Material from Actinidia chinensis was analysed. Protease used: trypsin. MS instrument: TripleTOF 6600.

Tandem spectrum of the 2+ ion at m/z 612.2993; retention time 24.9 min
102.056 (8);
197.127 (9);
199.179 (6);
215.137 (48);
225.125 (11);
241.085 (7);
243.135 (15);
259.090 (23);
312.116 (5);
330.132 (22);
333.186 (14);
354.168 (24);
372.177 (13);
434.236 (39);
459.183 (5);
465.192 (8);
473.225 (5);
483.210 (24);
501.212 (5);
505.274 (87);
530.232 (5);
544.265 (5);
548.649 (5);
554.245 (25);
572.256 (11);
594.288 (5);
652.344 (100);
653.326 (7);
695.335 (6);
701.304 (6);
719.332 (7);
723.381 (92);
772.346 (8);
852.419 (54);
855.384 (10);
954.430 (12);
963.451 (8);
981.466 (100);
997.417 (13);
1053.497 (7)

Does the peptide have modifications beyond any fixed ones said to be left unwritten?
No.

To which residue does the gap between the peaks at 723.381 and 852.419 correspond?
The residue matching the gap of 129.038 is glutamate (E), residue mass 129.043.

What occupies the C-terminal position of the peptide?
It is arginine (R).

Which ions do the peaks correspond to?
333.186 [y3 +SAR] | 434.236 [y4 +T] | 505.274 [y5 +A] | 652.344 [y6 +F] | 723.381 [y7 +A] | 852.419 [y8 +E] | 981.466 [y9 +E] | 243.135 [b2 +EI] | 372.177 [b3 +E] | 572.256 [b5 +EA] | 719.332 [b6 +F] | 963.451 [y9-H2O] | 225.125 [b2-H2O] | 354.168 [b3-H2O] | 483.210 [b4-H2O] | 554.245 [b5-H2O] | 772.346 [b7-H2O] | 102.056 [a1] | 215.137 [a2] | 544.265 [a5] | 330.132 [int(EEA)]

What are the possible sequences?
EIEEAFATSAR
Estimated confidence: high, 99%
Other contenders: nothing close

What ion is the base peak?
m/z 981.466 represents y9, namely the last 9 residues (EEAFATSAR), charge 1+.

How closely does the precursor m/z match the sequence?
The deviation from the calculated m/z of 612.2988 is +0.9 ppm.

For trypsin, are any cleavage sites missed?
No, none.

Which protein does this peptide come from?
Sorbitol dehydrogenase (CEY00_Acc01437, A0A2R6RWC5), residues 343 to 353; number of other genes with the same peptide: 1.